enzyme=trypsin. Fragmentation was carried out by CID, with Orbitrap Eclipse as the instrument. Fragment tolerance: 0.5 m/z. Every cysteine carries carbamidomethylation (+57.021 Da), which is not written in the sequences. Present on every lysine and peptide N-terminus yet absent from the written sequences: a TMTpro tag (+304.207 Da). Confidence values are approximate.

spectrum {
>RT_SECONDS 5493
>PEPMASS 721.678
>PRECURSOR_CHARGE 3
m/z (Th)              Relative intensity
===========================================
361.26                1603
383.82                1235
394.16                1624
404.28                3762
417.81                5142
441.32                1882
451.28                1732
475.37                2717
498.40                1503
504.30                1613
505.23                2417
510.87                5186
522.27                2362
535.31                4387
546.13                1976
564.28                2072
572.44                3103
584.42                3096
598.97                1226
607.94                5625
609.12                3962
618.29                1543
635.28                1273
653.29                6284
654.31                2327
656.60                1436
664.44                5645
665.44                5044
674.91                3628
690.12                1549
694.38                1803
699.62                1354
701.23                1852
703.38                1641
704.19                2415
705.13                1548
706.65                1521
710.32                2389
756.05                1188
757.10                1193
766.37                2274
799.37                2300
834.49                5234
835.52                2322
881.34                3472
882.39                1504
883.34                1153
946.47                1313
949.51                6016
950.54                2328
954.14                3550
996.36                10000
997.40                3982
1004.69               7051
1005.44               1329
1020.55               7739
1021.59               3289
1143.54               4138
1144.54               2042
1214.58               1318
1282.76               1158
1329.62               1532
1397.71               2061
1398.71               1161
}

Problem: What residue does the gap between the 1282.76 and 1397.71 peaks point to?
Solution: The step is 114.95; aspartate (D) has residue mass 115.03 and matches it.

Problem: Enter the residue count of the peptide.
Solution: Residue count: 16.

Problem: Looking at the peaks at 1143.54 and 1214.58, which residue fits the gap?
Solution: Taking the difference yields 71.04, in agreement with alanine (A), residue mass 71.04.

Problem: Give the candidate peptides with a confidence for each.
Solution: VMEGLDAFDDLMQHTH
Probability correct: 99%
Not ruled out: none close

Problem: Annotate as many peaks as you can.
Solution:
y6²⁺ 383.82
y3 394.16
b1 404.28
y7²⁺ 441.32
y4-NH3 505.23
y4 522.27
b2 535.31
y9²⁺ 572.44
b8²⁺ 584.42
y10-H2O²⁺ 598.97
y10²⁺ 607.94
y5-H2O 635.28
y5 653.29
y5 iso1 654.31
b3 664.44
b10²⁺ 699.62
b4-H2O 703.38
b11²⁺ 756.05
y6 766.37
b5 834.49
b5 iso1 835.52
y7 881.34
y7 iso1 882.39
b6 949.51
b6 iso1 950.54
b14²⁺ 954.14
y8 996.36
y8 iso1 997.40
b15²⁺ 1004.69
b7 1020.55
b7 iso1 1021.59
y9 1143.54
y9 iso1 1144.54
y10 1214.58
b9 1282.76
y11 1329.62
b10 1397.71
b10 iso1 1398.71

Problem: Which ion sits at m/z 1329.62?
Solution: The annotation at m/z 1329.62 is y11, which stands for the last 11 residues (DAFDDLMQHTH), charge 1+.

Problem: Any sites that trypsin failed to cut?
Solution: Zero.

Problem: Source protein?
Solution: Prostaglandin E synthase 2 (PTGES2, Q9H7Z7), residues 343 to 358.